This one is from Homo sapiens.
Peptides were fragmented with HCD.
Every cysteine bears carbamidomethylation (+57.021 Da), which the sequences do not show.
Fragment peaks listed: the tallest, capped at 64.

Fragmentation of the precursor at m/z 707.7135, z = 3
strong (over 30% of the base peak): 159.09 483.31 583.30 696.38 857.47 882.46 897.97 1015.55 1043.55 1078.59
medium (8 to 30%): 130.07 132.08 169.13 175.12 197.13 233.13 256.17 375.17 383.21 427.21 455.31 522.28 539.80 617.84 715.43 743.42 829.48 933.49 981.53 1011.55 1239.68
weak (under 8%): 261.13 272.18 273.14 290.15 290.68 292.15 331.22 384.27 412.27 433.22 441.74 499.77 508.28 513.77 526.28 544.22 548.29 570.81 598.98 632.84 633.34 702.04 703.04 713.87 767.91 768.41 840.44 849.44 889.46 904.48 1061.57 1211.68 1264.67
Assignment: RAALAPYNWPVWLGVHDR
Confidence: very high, 99%
Close rivals: n/a
Modifications: none | Monoisotopic mass: 2120.1068 Da | Precursor mass error: +5.6 ppm | From protein: C-type lectin domain family 11 member A (CLEC11A, Q9Y240) | Species: Homo sapiens | Neutral mass: 2120.119 Da | Order not shown by the fragments: R1-L4
Ion assignments: [(159.09, "immonium W"), (857.47, "b8"), (1078.59, "y9"), (583.30, "y5"), (882.46, "y7"), (483.31, "b5"), (1043.55, "b9"), (696.38, "y6"), (1015.55, "a9"), (981.53, "y8"), (375.17, "internal PYN"), (743.42, "b7"), (539.80, "y9^2"), (175.12, "y1"), (522.28, "b9^2"), (256.17, "internal AAL"), (829.48, "a8"), (383.21, "internal WPV"), (169.13, "internal PV-28"), (233.13, "internal PY-28"), (1239.68, "b11"), (197.13, "internal PV"), (715.43, "a7"), (455.31, "a5"), (427.21, "y3"), (1211.68, "a11"), (290.68, "b6^2"), (840.44, "b8-17"), (441.74, "y7^2"), (412.27, "b4"), (1264.67, "y10"), (702.04, "precursor-17^3"), (1061.57, "y9-17"), (433.22, "y7-17^2"), (513.77, "b9-17^2"), (261.13, "internal PY"), (290.15, "y2"), (526.28, "y4"), (570.81, "b10^2"), (633.34, "y10^2 13C"), (632.84, "y10^2"), (384.27, "a4"), (292.15, "y5^2")]